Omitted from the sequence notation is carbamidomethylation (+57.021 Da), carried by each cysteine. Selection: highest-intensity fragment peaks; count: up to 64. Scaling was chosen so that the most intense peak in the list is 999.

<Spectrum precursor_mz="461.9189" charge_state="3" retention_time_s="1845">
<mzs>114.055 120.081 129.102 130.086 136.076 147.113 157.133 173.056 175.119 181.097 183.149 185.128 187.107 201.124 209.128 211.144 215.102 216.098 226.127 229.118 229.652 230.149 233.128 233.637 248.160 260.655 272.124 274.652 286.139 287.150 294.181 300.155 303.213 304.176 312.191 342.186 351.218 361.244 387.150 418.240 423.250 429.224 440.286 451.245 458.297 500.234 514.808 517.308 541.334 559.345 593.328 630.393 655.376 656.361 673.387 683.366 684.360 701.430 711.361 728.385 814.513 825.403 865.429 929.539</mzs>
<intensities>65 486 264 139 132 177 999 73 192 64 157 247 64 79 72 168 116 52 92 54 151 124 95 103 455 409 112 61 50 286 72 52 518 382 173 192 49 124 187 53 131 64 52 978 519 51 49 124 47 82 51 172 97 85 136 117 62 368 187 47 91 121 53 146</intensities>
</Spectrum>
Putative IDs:
1. FRFPYNTPLTK, probability 99%
Elemental formula: C67H98N16O16
Calculated monoisotopic mass: 1382.7347 Da
Precursor mass error: +0.1 ppm
Cleavages seen: 9 of 10
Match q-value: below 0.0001
From protein: asparagine synthase (glutamine-hydrolyzing) (asnB, B6EHL2)
Location: 483-493
Precursor neutral mass: 1382.735 Da
Fragment annotation: 120.08 = imm. F | 129.10 = y1-H2O | 130.09 = y1-NH3 | 136.08 = imm. Y | 147.11 = y1 | 183.15 = int PL-CO | 211.14 = int PL | 216.10 = int NT | 226.13 = b3^2 | 229.65 = y4^2 | 230.15 = y2-H2O | 248.16 = y2 | 274.65 = b4^2 | 287.15 = b2-NH3 | 294.18 = int TPL-H2O | 304.18 = b2 | 312.19 = int TPL | 361.24 = y3 | 423.25 = a3 | 440.29 = y4-H2O | 451.25 = b3 | 458.30 = y4 | 541.33 = y5-H2O | 559.35 = y5 | 655.38 = y6-H2O | 656.36 = y6-NH3 | 673.39 = y6 | 683.37 = a5 | 711.36 = b5 | 825.40 = b6
Likely co-fragmented peptide: ALGDVDIAIVDKR, 3+, precursor 462.26. Ions: 175.12 = y1 | 185.13 = b2 | 303.21 = y2 | 418.24 = y3 | 517.31 = y4 | 630.39 = y5 | 684.36 = b7 | 701.43 = y6 | 814.51 = y7 | 929.54 = y8

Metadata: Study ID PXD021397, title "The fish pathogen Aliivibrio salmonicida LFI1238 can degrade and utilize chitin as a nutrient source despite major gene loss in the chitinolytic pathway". The sample was taken from Aliivibrio salmonicida LFI1238. Sample conditions: strain: LFI1238; medium: minimal medium with 1% beta-chitin as sole carbon source; time: mid-exponential phase. Cleaved with trypsin. Tandem mass spectra were obtained on Q Exactive by means of HCD fragmentation.